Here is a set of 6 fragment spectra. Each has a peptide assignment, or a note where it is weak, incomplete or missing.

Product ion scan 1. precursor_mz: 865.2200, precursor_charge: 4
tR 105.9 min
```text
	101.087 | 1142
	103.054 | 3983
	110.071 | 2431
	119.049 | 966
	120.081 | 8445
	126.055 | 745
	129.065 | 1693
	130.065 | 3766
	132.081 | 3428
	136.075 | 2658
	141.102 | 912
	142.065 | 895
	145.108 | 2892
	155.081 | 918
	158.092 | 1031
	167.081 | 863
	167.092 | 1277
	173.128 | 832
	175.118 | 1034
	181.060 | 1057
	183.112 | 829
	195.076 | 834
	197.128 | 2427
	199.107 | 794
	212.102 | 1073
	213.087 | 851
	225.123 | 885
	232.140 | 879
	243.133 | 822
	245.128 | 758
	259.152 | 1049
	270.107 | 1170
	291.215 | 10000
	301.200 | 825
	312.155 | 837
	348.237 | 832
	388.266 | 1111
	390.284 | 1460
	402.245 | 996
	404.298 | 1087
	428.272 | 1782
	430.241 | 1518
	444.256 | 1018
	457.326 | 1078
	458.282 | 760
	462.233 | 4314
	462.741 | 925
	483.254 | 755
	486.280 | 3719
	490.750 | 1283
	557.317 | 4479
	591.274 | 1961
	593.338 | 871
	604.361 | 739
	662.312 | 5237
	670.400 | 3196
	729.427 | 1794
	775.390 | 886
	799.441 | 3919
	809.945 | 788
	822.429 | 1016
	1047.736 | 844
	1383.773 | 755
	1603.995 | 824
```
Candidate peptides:
1. [iTRAQ4plex]-NVQALEIELQSQLALK[iTRAQ4plex]QSLEASLAETEGR isolated at M+1 [35%]
2. [iTRAQ4plex]-NVQALEIELQ[Deamidated]SQLALK[iTRAQ4plex]QSLEASLAETEGR [20%]
3. [iTRAQ4plex]-NVQALEIELQSQLALK[iTRAQ4plex]Q[Deamidated]SLEASLAETEGR [15%]
4. [iTRAQ4plex]-NVQALEIELQSQ[Deamidated]LALK[iTRAQ4plex]QSLEASLAETEGR [15%]
Deamidation and a 13C precursor both add about 1 Da.
Ions assigned for the first candidate:
```text
	101.087 | 1142 unknown
	103.054 | 3983 unknown
	110.071 | 2431 unknown
	119.049 | 966 unknown
	120.081 | 8445 unknown
	126.055 | 745 unknown
	129.065 | 1693 unknown
	130.065 | 3766 unknown
	132.081 | 3428 unknown
	136.075 | 2658 unknown
	141.102 | 912 unknown
	142.065 | 895 unknown
	145.108 | 2892 cleaved tag
	155.081 | 918 unknown
	158.092 | 1031 y1-NH3
	167.081 | 863 unknown
	167.092 | 1277 unknown
	173.128 | 832 unknown
	175.118 | 1034 y1
	181.060 | 1057 unknown
	183.112 | 829 unknown
	195.076 | 834 unknown
	197.128 | 2427 unknown
	199.107 | 794 unknown
	212.102 | 1073 unknown
	213.087 | 851 unknown
	225.123 | 885 unknown
	232.140 | 879 y2
	243.133 | 822 unknown
	245.128 | 758 unknown
	259.152 | 1049 b1
	270.107 | 1170 unknown
	291.215 | 10000 unknown
	301.200 | 825 unknown
	312.155 | 837 unknown
	348.237 | 832 unknown
	388.266 | 1111 unknown
	390.284 | 1460 unknown
	402.245 | 996 unknown
	404.298 | 1087 unknown
	428.272 | 1782 unknown
	430.241 | 1518 unknown
	444.256 | 1018 unknown
	457.326 | 1078 ALK[iTRAQ4plex] internal
	458.282 | 760 a3
	462.233 | 4314 y4
	462.741 | 925 unknown
	483.254 | 755 unknown
	486.280 | 3719 b3
	490.750 | 1283 unknown
	557.317 | 4479 b4
	591.274 | 1961 y5
	593.338 | 871 unknown
	604.361 | 739 unknown
	662.312 | 5237 y6
	670.400 | 3196 b5
	729.427 | 1794 unknown
	775.390 | 886 y7
	799.441 | 3919 b6
	809.945 | 788 unknown
	822.429 | 1016 unknown
	1047.736 | 844 unknown
	1383.773 | 755 unknown
	1603.995 | 824 unknown
```

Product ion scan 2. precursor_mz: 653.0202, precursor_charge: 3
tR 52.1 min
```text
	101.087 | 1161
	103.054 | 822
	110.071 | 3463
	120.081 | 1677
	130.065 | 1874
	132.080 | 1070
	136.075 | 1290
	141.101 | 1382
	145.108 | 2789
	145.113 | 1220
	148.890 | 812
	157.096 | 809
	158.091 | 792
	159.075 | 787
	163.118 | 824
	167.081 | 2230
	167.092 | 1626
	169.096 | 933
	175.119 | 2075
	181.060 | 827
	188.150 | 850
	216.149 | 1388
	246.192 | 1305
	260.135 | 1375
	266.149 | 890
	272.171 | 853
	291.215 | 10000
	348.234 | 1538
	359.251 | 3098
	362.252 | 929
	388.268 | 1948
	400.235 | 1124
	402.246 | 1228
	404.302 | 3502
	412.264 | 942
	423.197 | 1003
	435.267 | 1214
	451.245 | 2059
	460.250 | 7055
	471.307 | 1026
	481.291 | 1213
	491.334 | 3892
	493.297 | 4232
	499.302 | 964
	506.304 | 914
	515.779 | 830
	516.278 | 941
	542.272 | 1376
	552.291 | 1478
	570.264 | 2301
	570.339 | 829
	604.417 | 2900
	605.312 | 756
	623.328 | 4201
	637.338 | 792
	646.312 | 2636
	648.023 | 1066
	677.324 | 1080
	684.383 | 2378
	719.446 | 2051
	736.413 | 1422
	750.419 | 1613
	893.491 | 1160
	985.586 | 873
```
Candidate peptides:
1. [iTRAQ4plex]-APSVANVGSHC[Propionamide]DLSLK[iTRAQ4plex] [75%]
Ions assigned:
```text
	101.087 | 1161 unknown
	103.054 | 822 unknown
	110.071 | 3463 immonium H
	120.081 | 1677 unknown
	130.065 | 1874 unknown
	132.080 | 1070 unknown
	136.075 | 1290 unknown
	141.101 | 1382 unknown
	145.108 | 2789 unknown
	145.113 | 1220 unknown
	148.890 | 812 unknown
	157.096 | 809 unknown
	158.091 | 792 unknown
	159.075 | 787 unknown
	163.118 | 824 unknown
	167.081 | 2230 unknown
	167.092 | 1626 unknown
	169.096 | 933 unknown
	175.119 | 2075 unknown
	181.060 | 827 unknown
	188.150 | 850 a1
	216.149 | 1388 b1
	246.192 | 1305 unknown
	260.135 | 1375 unknown
	266.149 | 890 unknown
	272.171 | 853 unknown
	291.215 | 10000 y1
	348.234 | 1538 unknown
	359.251 | 3098 unknown
	362.252 | 929 unknown
	388.268 | 1948 unknown
	400.235 | 1124 b3
	402.246 | 1228 unknown
	404.302 | 3502 y2
	412.264 | 942 unknown
	423.197 | 1003 unknown
	435.267 | 1214 unknown
	451.245 | 2059 unknown
	460.250 | 7055 unknown
	471.307 | 1026 a4
	481.291 | 1213 b4-H2O
	491.334 | 3892 y3
	493.297 | 4232 unknown
	499.302 | 964 b4
	506.304 | 914 unknown
	515.779 | 830 y7(2+)
	516.278 | 941 y7(2+) 13C
	542.272 | 1376 unknown
	552.291 | 1478 unknown
	570.264 | 2301 unknown
	570.339 | 829 b5
	604.417 | 2900 y4
	605.312 | 756 unknown
	623.328 | 4201 unknown
	637.338 | 792 y10(2+)
	646.312 | 2636 unknown
	648.023 | 1066 unknown
	677.324 | 1080 b12(2+)
	684.383 | 2378 b6
	719.446 | 2051 y5
	736.413 | 1422 unknown
	750.419 | 1613 unknown
	893.491 | 1160 y6
	985.586 | 873 unknown
```

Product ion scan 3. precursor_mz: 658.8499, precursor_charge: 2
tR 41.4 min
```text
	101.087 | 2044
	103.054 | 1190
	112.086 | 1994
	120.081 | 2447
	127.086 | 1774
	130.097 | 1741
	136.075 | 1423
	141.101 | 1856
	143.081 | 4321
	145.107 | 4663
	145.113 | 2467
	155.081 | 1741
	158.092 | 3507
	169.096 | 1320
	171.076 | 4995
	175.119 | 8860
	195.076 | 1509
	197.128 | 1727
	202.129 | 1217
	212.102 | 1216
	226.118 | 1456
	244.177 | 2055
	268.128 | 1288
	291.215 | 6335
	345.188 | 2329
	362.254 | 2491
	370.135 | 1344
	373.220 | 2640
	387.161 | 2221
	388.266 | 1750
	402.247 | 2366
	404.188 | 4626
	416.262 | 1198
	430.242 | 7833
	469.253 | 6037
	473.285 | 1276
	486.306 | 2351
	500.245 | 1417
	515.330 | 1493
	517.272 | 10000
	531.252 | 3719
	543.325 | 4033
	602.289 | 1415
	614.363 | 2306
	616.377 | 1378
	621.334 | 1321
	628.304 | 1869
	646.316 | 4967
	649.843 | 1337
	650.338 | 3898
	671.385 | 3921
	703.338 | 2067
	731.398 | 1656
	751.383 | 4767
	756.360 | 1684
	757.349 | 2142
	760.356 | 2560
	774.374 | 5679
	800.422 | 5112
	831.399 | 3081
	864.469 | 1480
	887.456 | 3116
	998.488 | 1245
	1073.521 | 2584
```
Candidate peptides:
1. [iTRAQ4plex]-VE[Carbamidomethyl]LQELNDR [75%]
Ions assigned:
```text
	101.087 | 2044 unknown
	103.054 | 1190 unknown
	112.086 | 1994 immonium R-NH3
	120.081 | 2447 unknown
	127.086 | 1774 unknown
	130.097 | 1741 unknown
	136.075 | 1423 unknown
	141.101 | 1856 unknown
	143.081 | 4321 unknown
	145.107 | 4663 unknown
	145.113 | 2467 unknown
	155.081 | 1741 unknown
	158.092 | 3507 y1-NH3
	169.096 | 1320 unknown
	171.076 | 4995 unknown
	175.119 | 8860 y1
	195.076 | 1509 unknown
	197.128 | 1727 unknown
	202.129 | 1217 unknown
	212.102 | 1216 unknown
	226.118 | 1456 unknown
	244.177 | 2055 b1
	268.128 | 1288 unknown
	291.215 | 6335 unknown
	345.188 | 2329 unknown
	362.254 | 2491 unknown
	370.135 | 1344 unknown
	373.220 | 2640 unknown
	387.161 | 2221 y3-NH3
	388.266 | 1750 unknown
	402.247 | 2366 a2
	404.188 | 4626 y3
	416.262 | 1198 unknown
	430.242 | 7833 b2
	469.253 | 6037 unknown
	473.285 | 1276 unknown
	486.306 | 2351 unknown
	500.245 | 1417 y4-NH3
	515.330 | 1493 a3
	517.272 | 10000 y4
	531.252 | 3719 unknown
	543.325 | 4033 b3
	602.289 | 1415 unknown
	614.363 | 2306 unknown
	616.377 | 1378 unknown
	621.334 | 1321 unknown
	628.304 | 1869 y5-H2O
	646.316 | 4967 y5
	649.843 | 1337 prec-H2O(2+)
	650.338 | 3898 prec-NH3(2+)
	671.385 | 3921 b4
	703.338 | 2067 unknown
	731.398 | 1656 unknown
	751.383 | 4767 unknown
	756.360 | 1684 y6-H2O
	757.349 | 2142 y6-NH3
	760.356 | 2560 unknown
	774.374 | 5679 y6
	800.422 | 5112 b5
	831.399 | 3081 unknown
	864.469 | 1480 unknown
	887.456 | 3116 y7
	998.488 | 1245 unknown
	1073.521 | 2584 y8
```

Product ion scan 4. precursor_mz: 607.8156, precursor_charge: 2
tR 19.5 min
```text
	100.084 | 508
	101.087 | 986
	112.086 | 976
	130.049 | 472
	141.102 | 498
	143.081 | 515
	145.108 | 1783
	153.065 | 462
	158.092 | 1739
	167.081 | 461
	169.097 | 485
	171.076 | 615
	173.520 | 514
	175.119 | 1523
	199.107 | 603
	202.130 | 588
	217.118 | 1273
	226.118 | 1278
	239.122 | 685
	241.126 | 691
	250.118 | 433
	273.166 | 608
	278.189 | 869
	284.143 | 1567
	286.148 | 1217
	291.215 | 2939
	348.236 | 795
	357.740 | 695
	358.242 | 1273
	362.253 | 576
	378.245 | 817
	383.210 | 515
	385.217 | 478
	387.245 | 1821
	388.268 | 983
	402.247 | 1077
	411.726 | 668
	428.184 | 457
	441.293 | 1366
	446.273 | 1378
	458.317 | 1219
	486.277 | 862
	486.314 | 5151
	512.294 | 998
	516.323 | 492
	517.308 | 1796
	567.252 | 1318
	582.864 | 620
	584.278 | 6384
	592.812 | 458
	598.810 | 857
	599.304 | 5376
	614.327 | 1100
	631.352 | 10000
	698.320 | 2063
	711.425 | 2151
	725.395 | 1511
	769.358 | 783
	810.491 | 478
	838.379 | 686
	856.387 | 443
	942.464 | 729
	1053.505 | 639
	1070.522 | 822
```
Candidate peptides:
1. [iTRAQ4plex]-QD[Dehydrated]VDNASLAR [45%]
2. [iTRAQ4plex]-QDVD[Dehydrated]NASLAR [45%]
Same sequence; the site is what is uncertain.
Ions assigned for the first candidate:
```text
	100.084 | 508 unknown
	101.087 | 986 unknown
	112.086 | 976 immonium R-NH3
	130.049 | 472 unknown
	141.102 | 498 unknown
	143.081 | 515 unknown
	145.108 | 1783 cleaved tag
	153.065 | 462 unknown
	158.092 | 1739 y1-NH3
	167.081 | 461 unknown
	169.097 | 485 unknown
	171.076 | 615 unknown
	173.520 | 514 unknown
	175.119 | 1523 y1
	199.107 | 603 unknown
	202.130 | 588 unknown
	217.118 | 1273 unknown
	226.118 | 1278 unknown
	239.122 | 685 unknown
	241.126 | 691 unknown
	250.118 | 433 unknown
	273.166 | 608 b1
	278.189 | 869 unknown
	284.143 | 1567 unknown
	286.148 | 1217 unknown
	291.215 | 2939 unknown
	348.236 | 795 unknown
	357.740 | 695 unknown
	358.242 | 1273 unknown
	362.253 | 576 unknown
	378.245 | 817 unknown
	383.210 | 515 unknown
	385.217 | 478 unknown
	387.245 | 1821 unknown
	388.268 | 983 unknown
	402.247 | 1077 unknown
	411.726 | 668 unknown
	428.184 | 457 unknown
	441.293 | 1366 unknown
	446.273 | 1378 y4
	458.317 | 1219 unknown
	486.277 | 862 unknown
	486.314 | 5151 unknown
	512.294 | 998 unknown
	516.323 | 492 unknown
	517.308 | 1796 y5
	567.252 | 1318 b4-NH3
	582.864 | 620 unknown
	584.278 | 6384 b4
	592.812 | 458 unknown
	598.810 | 857 prec-H2O(2+)
	599.304 | 5376 prec-NH3(2+)
	614.327 | 1100 y6-NH3
	631.352 | 10000 y6
	698.320 | 2063 b5
	711.425 | 2151 unknown
	725.395 | 1511 unknown
	769.358 | 783 b6
	810.491 | 478 unknown
	838.379 | 686 b7-H2O
	856.387 | 443 b7
	942.464 | 729 y9
	1053.505 | 639 unknown
	1070.522 | 822 unknown
```

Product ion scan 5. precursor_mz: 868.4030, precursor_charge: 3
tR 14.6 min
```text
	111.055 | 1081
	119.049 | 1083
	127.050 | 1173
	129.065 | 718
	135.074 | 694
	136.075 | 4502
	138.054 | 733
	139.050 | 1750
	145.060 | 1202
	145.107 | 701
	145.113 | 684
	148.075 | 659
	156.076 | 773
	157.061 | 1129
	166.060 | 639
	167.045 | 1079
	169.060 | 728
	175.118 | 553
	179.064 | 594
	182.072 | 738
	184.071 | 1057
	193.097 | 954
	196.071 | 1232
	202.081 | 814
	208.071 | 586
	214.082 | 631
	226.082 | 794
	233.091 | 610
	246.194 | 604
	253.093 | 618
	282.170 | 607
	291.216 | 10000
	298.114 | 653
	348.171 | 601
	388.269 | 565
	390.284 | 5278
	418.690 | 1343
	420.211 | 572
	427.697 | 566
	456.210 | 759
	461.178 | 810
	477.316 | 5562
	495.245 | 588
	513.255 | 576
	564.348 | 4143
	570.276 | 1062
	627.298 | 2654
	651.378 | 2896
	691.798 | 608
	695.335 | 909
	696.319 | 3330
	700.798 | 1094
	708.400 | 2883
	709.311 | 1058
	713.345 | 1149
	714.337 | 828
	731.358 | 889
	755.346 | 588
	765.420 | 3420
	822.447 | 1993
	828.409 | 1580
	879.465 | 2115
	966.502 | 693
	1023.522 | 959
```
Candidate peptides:
1. [iTRAQ4plex]-HSSGGGSRGGSSSGGGYGSGGGGSSSVK[iTRAQ4plex] isolated at M+1 [99%]
Ions assigned:
```text
	111.055 | 1081 unknown
	119.049 | 1083 unknown
	127.050 | 1173 SG-H2O internal
	129.065 | 718 unknown
	135.074 | 694 unknown
	136.075 | 4502 immonium Y
	138.054 | 733 unknown
	139.050 | 1750 unknown
	145.060 | 1202 SG internal
	145.107 | 701 unknown
	145.113 | 684 unknown
	148.075 | 659 unknown
	156.076 | 773 unknown
	157.061 | 1129 unknown
	166.060 | 639 unknown
	167.045 | 1079 unknown
	169.060 | 728 unknown
	175.118 | 553 unknown
	179.064 | 594 unknown
	182.072 | 738 unknown
	184.071 | 1057 SGG-H2O internal
	193.097 | 954 unknown
	196.071 | 1232 unknown
	202.081 | 814 SGG internal
	208.071 | 586 unknown
	214.082 | 631 unknown
	226.082 | 794 unknown
	233.091 | 610 unknown
	246.194 | 604 unknown
	253.093 | 618 unknown
	282.170 | 607 b1
	291.216 | 10000 y1
	298.114 | 653 unknown
	348.171 | 601 unknown
	388.269 | 565 unknown
	390.284 | 5278 y2
	418.690 | 1343 unknown
	420.211 | 572 unknown
	427.697 | 566 unknown
	456.210 | 759 unknown
	461.178 | 810 unknown
	477.316 | 5562 y3
	495.245 | 588 b4-H2O
	513.255 | 576 b4
	564.348 | 4143 y4
	570.276 | 1062 b5
	627.298 | 2654 b6
	651.378 | 2896 y5
	691.798 | 608 unknown
	695.335 | 909 unknown
	696.319 | 3330 b7-H2O
	700.798 | 1094 unknown
	708.400 | 2883 y6
	709.311 | 1058 unknown
	713.345 | 1149 unknown
	714.337 | 828 b7
	731.358 | 889 unknown
	755.346 | 588 unknown
	765.420 | 3420 y7
	822.447 | 1993 y8
	828.409 | 1580 unknown
	879.465 | 2115 y9
	966.502 | 693 y10
	1023.522 | 959 y11
```

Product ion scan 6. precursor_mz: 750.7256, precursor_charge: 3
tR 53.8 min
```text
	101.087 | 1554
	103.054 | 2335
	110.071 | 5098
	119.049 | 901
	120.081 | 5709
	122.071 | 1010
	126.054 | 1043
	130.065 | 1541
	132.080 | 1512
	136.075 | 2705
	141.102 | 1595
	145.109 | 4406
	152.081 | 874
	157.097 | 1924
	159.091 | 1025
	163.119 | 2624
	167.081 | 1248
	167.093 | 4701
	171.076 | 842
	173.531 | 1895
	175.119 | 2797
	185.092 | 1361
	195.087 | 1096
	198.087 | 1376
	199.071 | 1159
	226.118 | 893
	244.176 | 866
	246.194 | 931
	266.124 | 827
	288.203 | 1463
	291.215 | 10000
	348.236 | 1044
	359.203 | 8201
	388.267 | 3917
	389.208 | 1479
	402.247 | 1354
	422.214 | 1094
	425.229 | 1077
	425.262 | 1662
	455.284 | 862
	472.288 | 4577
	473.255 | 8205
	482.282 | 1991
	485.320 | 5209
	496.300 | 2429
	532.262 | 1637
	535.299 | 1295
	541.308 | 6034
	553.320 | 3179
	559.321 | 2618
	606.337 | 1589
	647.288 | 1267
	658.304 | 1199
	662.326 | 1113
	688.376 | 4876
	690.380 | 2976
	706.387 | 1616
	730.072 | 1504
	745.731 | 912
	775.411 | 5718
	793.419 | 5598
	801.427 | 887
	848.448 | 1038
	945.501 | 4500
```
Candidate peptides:
1. [iTRAQ4plex]-VDLSFSPSQSLPASHAH[Carbamidomethyl]LR [40%]
2. [iTRAQ4plex]-VDLSFSPSQSLPASH[Carbamidomethyl]AHLR [30%]
Same sequence; the site is what is uncertain.
Ions assigned for the first candidate:
```text
	101.087 | 1554 unknown
	103.054 | 2335 unknown
	110.071 | 5098 immonium H
	119.049 | 901 unknown
	120.081 | 5709 immonium F
	122.071 | 1010 unknown
	126.054 | 1043 unknown
	130.065 | 1541 unknown
	132.080 | 1512 unknown
	136.075 | 2705 unknown
	141.102 | 1595 unknown
	145.109 | 4406 cleaved tag
	152.081 | 874 unknown
	157.097 | 1924 SP-CO internal
	159.091 | 1025 unknown
	163.119 | 2624 unknown
	167.081 | 1248 SP-H2O internal
	167.093 | 4701 unknown
	171.076 | 842 unknown
	173.531 | 1895 unknown
	175.119 | 2797 y1
	185.092 | 1361 SP internal
	195.087 | 1096 unknown
	198.087 | 1376 unknown
	199.071 | 1159 unknown
	226.118 | 893 unknown
	244.176 | 866 b1
	246.194 | 931 unknown
	266.124 | 827 AH[Carbamidomethyl] internal
	288.203 | 1463 y2
	291.215 | 10000 unknown
	348.236 | 1044 unknown
	359.203 | 8201 b2
	388.267 | 3917 unknown
	389.208 | 1479 y6(2+)
	402.247 | 1354 unknown
	422.214 | 1094 unknown
	425.229 | 1077 unknown
	425.262 | 1662 unknown
	455.284 | 862 unknown
	472.288 | 4577 b3
	473.255 | 8205 y8(2+)
	482.282 | 1991 y3
	485.320 | 5209 unknown
	496.300 | 2429 unknown
	532.262 | 1637 unknown
	535.299 | 1295 unknown
	541.308 | 6034 b4-H2O
	553.320 | 3179 y4
	559.321 | 2618 b4
	606.337 | 1589 unknown
	647.288 | 1267 unknown
	658.304 | 1199 PASHAH[Carbamidomethyl] internal
	662.326 | 1113 unknown
	688.376 | 4876 b5-H2O
	690.380 | 2976 y5
	706.387 | 1616 b5
	730.072 | 1504 unknown
	745.731 | 912 unknown
	775.411 | 5718 b6-H2O
	793.419 | 5598 b6
	801.427 | 887 unknown
	848.448 | 1038 y7
	945.501 | 4500 y8
```

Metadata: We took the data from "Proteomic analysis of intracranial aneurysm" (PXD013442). Derived from Homo sapiens. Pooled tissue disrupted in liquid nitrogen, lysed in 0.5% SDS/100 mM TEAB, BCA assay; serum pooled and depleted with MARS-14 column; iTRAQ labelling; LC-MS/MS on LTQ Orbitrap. Recorded for this sample: material: brain vessel tissue; groups in itraq mix: control and three intracranial aneurysm subgroups (pooled). Protein digestion was performed with trypsin. Tandem mass spectra were obtained on LTQ Orbitrap by means of HCD fragmentation.